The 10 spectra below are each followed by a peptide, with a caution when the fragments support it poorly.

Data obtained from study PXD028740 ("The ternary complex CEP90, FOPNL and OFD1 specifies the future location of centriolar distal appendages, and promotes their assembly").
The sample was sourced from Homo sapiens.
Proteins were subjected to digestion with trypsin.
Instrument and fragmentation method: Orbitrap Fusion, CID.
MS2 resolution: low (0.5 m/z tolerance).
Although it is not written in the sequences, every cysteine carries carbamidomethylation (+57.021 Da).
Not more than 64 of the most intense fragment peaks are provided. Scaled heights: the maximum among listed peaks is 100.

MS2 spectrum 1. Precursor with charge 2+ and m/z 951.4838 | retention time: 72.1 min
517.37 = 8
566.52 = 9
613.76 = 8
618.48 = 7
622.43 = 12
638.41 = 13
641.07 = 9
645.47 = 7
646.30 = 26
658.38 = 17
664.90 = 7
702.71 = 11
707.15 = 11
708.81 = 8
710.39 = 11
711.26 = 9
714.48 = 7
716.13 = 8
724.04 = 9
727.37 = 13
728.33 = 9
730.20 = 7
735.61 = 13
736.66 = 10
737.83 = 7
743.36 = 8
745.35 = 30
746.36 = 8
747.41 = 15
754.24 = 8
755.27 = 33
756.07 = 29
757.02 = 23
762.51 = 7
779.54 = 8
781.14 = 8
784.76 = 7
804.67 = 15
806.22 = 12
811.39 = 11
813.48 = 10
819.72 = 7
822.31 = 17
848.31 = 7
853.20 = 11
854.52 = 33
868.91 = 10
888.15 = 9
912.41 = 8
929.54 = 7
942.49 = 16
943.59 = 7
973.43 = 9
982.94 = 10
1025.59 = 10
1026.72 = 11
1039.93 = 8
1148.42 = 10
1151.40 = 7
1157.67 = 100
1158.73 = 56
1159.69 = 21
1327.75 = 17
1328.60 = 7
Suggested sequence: VESSENVPSPTHPPVVIN, more likely than not, 75%
Peak assignments:
y6 638.41
b6 646.30
b7-H2O 727.37
b7 745.35
b7 M+1 746.36
b9-NH3 912.41
b9 929.54
prec-H2O 2+ 942.49
y9 973.43
y11 1157.67
y11 M+1 1158.73

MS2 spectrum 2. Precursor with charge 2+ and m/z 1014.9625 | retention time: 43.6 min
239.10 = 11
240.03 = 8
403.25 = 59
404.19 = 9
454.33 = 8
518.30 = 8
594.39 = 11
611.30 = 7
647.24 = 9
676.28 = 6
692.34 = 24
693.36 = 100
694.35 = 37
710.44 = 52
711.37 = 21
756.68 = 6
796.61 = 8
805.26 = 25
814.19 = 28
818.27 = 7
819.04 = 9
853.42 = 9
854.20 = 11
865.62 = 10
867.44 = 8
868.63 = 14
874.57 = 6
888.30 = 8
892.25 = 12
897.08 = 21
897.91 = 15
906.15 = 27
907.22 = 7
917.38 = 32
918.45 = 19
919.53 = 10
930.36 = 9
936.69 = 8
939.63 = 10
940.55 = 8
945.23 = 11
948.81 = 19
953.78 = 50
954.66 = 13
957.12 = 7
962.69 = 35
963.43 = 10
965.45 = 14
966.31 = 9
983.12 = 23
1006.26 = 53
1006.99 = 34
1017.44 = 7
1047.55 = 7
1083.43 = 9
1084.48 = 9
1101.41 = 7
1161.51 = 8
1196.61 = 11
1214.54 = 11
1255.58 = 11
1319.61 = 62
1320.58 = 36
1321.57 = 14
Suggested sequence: QKPQEVPQENGM[Oxidation]EDPSIS, highly likely, 90%
Modifications: oxidation on M12; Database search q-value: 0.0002; Taxon: Homo sapiens
Peak assignments:
b2-H2O 239.10
y4 403.25
y4 M+1 404.19
a4 454.33
y5 518.30
b5-NH3 594.39
b5 611.30
y6 647.24
b6-H2O 692.34
b6-NH3 693.36
b6-NH3 M+1 694.35
b6 710.44
b6 M+1 711.37
b13 2+ 756.68
b16 2+ 906.15
b8-H2O 917.38
b17 2+ 962.69
y9 965.45
y9 M+1 966.31
prec-H2O 2+ 1006.26
b9-NH3 1047.55
b10-NH3 1161.51
y12 1319.61
y12 M+1 1320.58

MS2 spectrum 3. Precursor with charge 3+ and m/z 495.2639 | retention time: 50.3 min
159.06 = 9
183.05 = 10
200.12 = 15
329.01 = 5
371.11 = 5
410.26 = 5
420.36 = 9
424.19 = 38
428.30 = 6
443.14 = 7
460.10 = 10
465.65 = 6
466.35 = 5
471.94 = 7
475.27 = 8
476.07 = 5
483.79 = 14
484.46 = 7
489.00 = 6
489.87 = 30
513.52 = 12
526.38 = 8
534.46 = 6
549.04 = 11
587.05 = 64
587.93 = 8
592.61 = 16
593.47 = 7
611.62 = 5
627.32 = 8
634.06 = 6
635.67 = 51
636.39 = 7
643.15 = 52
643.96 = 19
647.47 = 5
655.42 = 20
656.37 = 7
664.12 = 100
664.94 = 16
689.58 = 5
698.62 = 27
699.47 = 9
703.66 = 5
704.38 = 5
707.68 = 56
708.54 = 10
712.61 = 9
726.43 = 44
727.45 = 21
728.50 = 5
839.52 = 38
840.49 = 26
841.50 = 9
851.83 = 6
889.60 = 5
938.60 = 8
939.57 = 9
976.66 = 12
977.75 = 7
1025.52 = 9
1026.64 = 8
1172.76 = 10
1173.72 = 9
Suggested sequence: AQTSASVLAEELHK, almost certain, 99%
Modifications: none; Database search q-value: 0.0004; Taxon: Homo sapiens
Peak assignments:
b2-NH3 183.05
b2 200.12
y7 2+ 420.36
y9 2+ 513.52
y4 526.38
y10 2+ 549.04
y11 2+ 592.61
b7-H2O 627.32
y12-H2O 2+ 634.06
y12 2+ 643.15
y5 655.42
y5 M+1 656.37
y6 726.43
y6 M+1 727.45
y7 839.52
y7 M+1 840.49
y8 938.60
y9 1025.52

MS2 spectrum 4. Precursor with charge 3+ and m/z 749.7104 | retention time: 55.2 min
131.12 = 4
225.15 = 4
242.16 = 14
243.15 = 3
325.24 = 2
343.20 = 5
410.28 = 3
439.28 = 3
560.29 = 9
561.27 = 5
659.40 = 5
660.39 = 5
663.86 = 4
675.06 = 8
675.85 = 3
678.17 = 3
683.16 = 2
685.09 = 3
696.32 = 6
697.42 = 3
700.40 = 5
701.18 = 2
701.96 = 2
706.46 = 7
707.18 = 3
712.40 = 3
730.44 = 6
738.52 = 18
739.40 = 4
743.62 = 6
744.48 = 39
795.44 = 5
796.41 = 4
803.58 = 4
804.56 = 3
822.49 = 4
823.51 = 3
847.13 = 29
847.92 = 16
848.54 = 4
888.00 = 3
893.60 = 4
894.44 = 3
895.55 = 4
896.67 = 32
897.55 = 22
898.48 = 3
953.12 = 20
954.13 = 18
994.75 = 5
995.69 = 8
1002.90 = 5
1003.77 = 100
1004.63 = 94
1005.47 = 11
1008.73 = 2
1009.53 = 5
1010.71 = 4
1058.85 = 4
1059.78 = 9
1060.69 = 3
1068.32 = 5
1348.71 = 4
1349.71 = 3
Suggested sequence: LQTLVSEQPNKDVVEQM[Dioxidation]EK, highly likely, 90%
Modifications: dioxidation on M17; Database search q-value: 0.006; Taxon: Homo sapiens
Peak assignments:
b2-NH3 225.15
b2 242.16
b3-H2O 325.24
b3 343.20
y9-H2O 2+ 560.29
y11 2+ 675.06
y5 696.32
y5 M+1 697.42
y6 795.44
y13 2+ 803.58
y14 2+ 847.13
y15 2+ 896.67
y16 2+ 953.12
y17 2+ 1003.77
y8 1009.53
y11 1348.71
y11 M+1 1349.71

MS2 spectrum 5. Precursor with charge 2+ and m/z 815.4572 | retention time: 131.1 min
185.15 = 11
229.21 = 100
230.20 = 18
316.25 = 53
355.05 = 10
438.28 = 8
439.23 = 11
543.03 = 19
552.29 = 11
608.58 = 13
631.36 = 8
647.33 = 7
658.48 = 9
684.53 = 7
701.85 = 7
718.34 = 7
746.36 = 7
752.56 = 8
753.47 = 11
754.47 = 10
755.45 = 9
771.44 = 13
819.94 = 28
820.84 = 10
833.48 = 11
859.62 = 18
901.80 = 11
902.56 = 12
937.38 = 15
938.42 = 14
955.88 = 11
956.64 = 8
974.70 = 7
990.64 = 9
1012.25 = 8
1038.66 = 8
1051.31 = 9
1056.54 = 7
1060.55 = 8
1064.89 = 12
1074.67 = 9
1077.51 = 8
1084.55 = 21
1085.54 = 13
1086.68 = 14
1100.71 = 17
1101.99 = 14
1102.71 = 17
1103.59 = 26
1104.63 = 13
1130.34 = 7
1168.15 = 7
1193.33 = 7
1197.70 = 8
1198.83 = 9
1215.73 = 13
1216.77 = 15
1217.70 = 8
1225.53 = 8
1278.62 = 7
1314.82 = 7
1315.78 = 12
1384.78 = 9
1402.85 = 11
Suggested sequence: QITIIDSPSFIVSPL, almost certain, 99%
Modifications: none; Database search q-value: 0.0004; Taxon: Homo sapiens
Peak assignments:
y2 229.21
y3 316.25
b4-H2O 438.28
b4-NH3 439.23
y6-NH3 658.48
b6 684.53
b7-H2O 753.47
b7 771.44
y8 859.62
a10 1074.67
b10-H2O 1084.55
b10-H2O M+1 1085.54
b10 1102.71
b11-H2O 1197.70
b11 1215.73
b12 1314.82
b13-NH3 1384.78

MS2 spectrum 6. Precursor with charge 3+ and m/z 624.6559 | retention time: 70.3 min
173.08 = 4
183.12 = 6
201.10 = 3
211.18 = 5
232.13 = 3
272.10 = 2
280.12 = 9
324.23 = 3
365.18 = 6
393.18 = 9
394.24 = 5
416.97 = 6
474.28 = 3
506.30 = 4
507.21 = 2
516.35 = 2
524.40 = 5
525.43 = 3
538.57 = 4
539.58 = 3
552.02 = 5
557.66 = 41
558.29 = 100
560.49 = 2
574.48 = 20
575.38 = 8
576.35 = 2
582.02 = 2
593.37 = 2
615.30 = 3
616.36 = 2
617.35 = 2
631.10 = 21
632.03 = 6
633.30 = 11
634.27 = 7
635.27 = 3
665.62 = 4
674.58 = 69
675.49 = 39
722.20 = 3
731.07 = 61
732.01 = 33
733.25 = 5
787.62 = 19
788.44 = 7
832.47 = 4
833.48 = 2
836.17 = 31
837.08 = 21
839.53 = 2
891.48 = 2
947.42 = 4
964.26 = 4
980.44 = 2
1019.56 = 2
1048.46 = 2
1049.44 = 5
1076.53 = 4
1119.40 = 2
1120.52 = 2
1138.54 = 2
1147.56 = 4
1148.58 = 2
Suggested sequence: EAPLLSLAEDSQQKEGR isolated at M+1, almost certain, 99%
Modifications: none; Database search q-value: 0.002; Taxon: Homo sapiens
Peak assignments:
a2 173.08
b2-H2O 183.12
b2 201.10
y2 232.13
b3-H2O 280.12
b4-H2O 393.18
y8 2+ 474.28
b5-H2O 506.30
b5 524.40
y15 3+ 557.66
y10 2+ 574.48
b6-H2O 593.37
y11 2+ 631.10
y12 2+ 674.58
y13 2+ 731.07
y14 2+ 787.62
y7 832.47
y7 M+1 833.48
y15 2+ 836.17
y8 947.42
y9 1076.53
y10 1147.56
y10 M+1 1148.58

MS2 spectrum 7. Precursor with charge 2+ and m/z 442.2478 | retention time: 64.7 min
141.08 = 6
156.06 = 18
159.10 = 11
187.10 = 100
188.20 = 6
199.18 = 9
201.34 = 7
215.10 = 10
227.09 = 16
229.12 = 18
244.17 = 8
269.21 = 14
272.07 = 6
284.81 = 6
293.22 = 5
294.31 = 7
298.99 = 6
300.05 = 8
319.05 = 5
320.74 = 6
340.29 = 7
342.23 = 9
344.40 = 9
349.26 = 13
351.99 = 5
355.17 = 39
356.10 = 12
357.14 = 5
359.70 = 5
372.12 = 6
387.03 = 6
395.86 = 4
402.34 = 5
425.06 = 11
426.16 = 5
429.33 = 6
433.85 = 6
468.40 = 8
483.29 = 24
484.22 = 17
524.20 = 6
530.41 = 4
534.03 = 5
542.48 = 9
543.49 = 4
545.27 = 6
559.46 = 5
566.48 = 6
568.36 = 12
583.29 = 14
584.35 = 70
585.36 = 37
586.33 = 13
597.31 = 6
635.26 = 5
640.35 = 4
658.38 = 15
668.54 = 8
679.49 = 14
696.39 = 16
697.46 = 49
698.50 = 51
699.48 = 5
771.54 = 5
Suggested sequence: GELTTLIH, almost certain, 98%
Modifications: none; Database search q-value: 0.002; Taxon: Homo sapiens
Peak assignments:
y1 156.06
a2 159.10
b2 187.10
y2 269.21
y6 2+ 349.26
y4 483.29
y5 584.35
b6-H2O 597.31
y6 697.46

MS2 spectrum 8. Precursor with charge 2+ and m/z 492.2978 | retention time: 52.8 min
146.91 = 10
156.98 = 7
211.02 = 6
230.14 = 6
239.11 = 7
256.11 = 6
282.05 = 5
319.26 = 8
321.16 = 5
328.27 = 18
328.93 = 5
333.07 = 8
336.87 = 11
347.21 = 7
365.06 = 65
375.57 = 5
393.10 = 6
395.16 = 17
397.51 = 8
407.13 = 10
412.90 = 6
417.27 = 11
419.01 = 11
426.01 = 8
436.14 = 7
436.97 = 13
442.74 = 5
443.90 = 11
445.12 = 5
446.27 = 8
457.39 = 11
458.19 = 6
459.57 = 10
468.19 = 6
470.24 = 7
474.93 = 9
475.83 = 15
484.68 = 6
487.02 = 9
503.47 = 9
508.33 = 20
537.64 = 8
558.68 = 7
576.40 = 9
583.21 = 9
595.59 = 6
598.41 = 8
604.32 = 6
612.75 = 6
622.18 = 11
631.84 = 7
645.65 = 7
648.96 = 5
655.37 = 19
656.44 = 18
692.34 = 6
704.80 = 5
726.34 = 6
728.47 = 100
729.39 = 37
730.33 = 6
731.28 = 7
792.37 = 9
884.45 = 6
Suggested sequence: VGVPQGVSLK, almost certain, 99%
Modifications: none; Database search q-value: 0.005; Taxon: Homo sapiens
Peak assignments:
y1 146.91
b2 156.98
b3 256.11
y3 347.21
y7 2+ 365.06
y4 446.27
y5 503.47
y7 728.47
y7 M+1 729.39
y9 884.45

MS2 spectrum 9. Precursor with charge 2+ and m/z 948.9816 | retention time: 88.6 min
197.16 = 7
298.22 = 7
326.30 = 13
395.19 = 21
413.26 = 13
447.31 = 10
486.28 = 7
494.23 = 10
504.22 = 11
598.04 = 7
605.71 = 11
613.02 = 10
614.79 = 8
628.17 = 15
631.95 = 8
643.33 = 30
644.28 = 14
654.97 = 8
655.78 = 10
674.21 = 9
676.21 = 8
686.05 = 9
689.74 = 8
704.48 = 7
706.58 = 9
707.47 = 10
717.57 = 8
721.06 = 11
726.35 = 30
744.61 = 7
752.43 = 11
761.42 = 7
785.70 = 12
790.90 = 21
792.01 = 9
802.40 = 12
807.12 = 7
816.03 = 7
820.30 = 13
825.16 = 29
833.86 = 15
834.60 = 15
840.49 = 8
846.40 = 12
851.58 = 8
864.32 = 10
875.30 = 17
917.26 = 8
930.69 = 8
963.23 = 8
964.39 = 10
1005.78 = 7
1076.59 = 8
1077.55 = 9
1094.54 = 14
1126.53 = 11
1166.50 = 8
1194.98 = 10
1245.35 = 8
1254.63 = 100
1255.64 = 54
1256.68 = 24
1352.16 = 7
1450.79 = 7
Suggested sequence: TSESVLSVEHGQPVESVL, almost certain, 99%
Modifications: none; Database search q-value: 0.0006; Taxon: Homo sapiens
Peak assignments:
y4 447.31
b5-H2O 486.28
b5 504.22
y12-H2O 2+ 631.95
y6 643.33
y6 M+1 644.28
b7 704.48
b14 2+ 726.35
b16 2+ 833.86
y10-H2O 1076.59
y10-NH3 1077.55
y10 1094.54
b11 1126.53
b12 1254.63
b12 M+1 1255.64
b14 1450.79

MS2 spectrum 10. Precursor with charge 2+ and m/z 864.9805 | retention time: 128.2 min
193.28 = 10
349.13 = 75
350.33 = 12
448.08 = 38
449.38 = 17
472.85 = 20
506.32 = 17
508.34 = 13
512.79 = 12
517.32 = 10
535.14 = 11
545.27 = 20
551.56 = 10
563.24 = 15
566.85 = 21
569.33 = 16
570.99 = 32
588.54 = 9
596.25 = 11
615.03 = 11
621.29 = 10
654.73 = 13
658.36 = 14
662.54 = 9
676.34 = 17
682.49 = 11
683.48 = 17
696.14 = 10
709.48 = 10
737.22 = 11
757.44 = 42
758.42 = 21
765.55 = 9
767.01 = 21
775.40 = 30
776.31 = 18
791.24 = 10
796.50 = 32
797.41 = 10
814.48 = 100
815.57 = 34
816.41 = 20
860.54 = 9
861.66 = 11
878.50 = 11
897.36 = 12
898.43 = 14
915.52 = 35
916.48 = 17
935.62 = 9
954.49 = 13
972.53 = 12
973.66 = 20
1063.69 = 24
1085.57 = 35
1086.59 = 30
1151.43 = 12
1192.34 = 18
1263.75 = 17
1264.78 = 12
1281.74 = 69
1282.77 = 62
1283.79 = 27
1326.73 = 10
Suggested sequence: GYQVPVLGTPSLLGQSL, almost certain, 99%
Modifications: none; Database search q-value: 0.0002; Taxon: Homo sapiens
Peak assignments:
b3 349.13
b4 448.08
y5 517.32
b5 545.27
b7 757.44
b7 M+1 758.42
b8-H2O or y8-H2O 796.50
y8 814.48
y8 M+1 815.57
b9-NH3 898.43
y9 915.52
y9 M+1 916.48
y10-H2O 954.49
y10 972.53
y11 1085.57
y11 M+1 1086.59
y13-H2O 1263.75
y13-H2O M+1 1264.78
y13 1281.74
y13 M+1 1282.77